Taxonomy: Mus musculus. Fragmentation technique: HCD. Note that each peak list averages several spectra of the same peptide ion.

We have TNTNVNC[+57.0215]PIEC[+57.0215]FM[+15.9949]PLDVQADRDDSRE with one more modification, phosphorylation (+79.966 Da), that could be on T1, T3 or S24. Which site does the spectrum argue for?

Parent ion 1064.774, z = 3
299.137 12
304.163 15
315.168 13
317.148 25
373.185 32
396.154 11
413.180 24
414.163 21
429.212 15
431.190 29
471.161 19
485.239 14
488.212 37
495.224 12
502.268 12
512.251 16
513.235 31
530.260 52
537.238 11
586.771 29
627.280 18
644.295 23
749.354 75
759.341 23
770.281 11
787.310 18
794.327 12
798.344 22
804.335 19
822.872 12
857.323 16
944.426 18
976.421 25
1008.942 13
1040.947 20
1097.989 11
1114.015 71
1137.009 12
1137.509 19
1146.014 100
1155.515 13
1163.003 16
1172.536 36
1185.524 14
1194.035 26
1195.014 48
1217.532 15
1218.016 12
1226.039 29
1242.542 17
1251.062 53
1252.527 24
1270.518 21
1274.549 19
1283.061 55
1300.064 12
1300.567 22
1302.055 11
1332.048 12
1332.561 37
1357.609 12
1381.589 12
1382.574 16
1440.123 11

Localization to S24 is in line with b4 at 431.190, b5 at 530.260 and y19^2 at 1195.014; localization to T3 is not. The observation of b4 at 431.190, b5 at 530.260 and y19^2 at 1195.014 is consistent with S24 and inconsistent with T1. Localized to S24: TNTNVNC[+57.0215]PIEC[+57.0215]FM[+15.9949]PLDVQADRDDS[+79.9663]RE.

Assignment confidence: very high
Marked peaks:
1146.014  y19-H3PO4^2
749.354  y13-H3PO4^2
1283.061  y21-H3PO4^2
530.260  b5
1195.014  y19^2
1332.561  y21^2+i
488.212  y4-H3PO4
1172.536  y10-H3PO4
373.185  y3-H3PO4
513.235  b5-NH3
1226.039  y20-H3PO4^2
431.190  b4
586.771  y10-H3PO4^2
317.148  b3
976.421  y16-H3PO4^2
413.180  b4-H2O
759.341  y6-H3PO4
644.295  b6
798.344  y13^2
414.163  b4-NH3
1270.518  y10
1040.947  y17-H3PO4^2
471.161  y3
804.335  b7
787.310  b7-NH3
627.280  b6-NH3
512.251  b5-H2O
857.323  y6
1163.003  y19-CH4SO^2
429.212  NTNV internal
304.163  y2
315.168  TNV internal
822.872  y14-H3PO4^2
794.327  PIEC[+57.0215]FM[+15.9949] internal
299.137  b3-H2O
1332.048  y21^2
1381.589  y22^2
502.268  a5
537.238  y9-H3PO4^2
1440.123  y24-H3PO4^2